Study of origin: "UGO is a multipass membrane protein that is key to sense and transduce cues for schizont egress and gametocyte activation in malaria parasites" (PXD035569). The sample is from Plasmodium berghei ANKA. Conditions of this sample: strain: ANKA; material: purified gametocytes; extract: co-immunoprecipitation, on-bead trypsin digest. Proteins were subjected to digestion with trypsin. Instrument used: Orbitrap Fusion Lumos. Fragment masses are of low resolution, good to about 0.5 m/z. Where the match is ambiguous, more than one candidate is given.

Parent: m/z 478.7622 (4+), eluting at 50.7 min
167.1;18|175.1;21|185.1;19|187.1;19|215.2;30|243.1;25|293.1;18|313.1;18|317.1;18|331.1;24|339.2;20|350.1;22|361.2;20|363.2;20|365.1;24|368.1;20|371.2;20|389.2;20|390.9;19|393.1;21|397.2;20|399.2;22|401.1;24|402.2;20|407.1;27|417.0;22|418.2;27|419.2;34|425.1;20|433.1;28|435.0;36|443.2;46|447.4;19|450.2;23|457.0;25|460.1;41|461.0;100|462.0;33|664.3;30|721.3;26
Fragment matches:
175.1: y1
721.3: y5
361.2: y5^2
243.1: b2
397.2: b4-H2O
215.2: a2
Top hit: LEATLHPTQTVFD[+57.0215]VKR (0.45); or LEATLH[+57.0215]PTQTVFDVKR (0.10); or LEATLHPTQTVFDVK[+57.0215]R (0.10); or [+57.0215]-LEATLHPTQTVFDVKR (0.05); or another sequence or form (0.30)
The fragments leave the site open.